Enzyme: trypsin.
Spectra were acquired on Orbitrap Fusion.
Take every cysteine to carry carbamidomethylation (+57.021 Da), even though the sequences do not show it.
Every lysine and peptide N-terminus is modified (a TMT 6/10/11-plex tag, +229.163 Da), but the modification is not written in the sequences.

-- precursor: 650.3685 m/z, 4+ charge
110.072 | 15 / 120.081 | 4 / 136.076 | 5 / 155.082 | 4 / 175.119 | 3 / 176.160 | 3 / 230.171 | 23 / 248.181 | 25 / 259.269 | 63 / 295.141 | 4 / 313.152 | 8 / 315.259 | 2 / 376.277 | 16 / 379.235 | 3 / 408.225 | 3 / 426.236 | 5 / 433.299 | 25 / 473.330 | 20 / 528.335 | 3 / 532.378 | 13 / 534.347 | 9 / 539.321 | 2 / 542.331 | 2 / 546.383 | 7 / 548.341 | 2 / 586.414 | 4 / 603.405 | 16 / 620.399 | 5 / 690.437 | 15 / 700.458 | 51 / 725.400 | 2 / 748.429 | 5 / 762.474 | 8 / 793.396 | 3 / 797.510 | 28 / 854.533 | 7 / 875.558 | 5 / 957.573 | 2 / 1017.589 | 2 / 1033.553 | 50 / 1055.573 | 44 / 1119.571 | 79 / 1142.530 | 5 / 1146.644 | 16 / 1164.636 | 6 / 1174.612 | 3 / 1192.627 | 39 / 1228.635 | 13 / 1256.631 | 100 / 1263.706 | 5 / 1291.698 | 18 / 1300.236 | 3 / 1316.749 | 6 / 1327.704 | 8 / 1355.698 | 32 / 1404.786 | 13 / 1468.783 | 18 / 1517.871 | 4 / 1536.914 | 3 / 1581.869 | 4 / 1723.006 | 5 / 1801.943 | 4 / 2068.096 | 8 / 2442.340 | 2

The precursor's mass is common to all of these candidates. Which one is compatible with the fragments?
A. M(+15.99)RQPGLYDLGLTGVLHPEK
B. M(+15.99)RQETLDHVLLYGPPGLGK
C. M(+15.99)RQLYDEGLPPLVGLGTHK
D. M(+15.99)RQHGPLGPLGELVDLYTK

B, that is, M(+15.99)RQETLDHVLLYGPPGLGK. Match counts for b and y ions: 2 for A, 14 for B, 1 for C and 1 for D.

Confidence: 99%
Fragment matches: 1256.631 -> b8 | 1119.571 -> b7 | 700.458 -> y5 | 1055.573 -> b7-64 | 1192.627 -> b8-64 | 1355.698 -> b9 | 797.510 -> y6 | 433.299 -> y2 | 230.171 -> whole tag | 1291.698 -> b9-64 | 1468.783 -> b10 | 376.277 -> y1 | 603.405 -> y4 | 110.072 -> imm H | 1404.786 -> b10-64 | 1228.635 -> a8 | 1327.704 -> a9 | 546.383 -> y3 | 854.533 -> y7 | 136.076 -> imm Y | 155.082 -> internal-GP | 1581.869 -> b11 | 1517.871 -> b11-64 | 1801.943 -> b13 | 1017.589 -> y8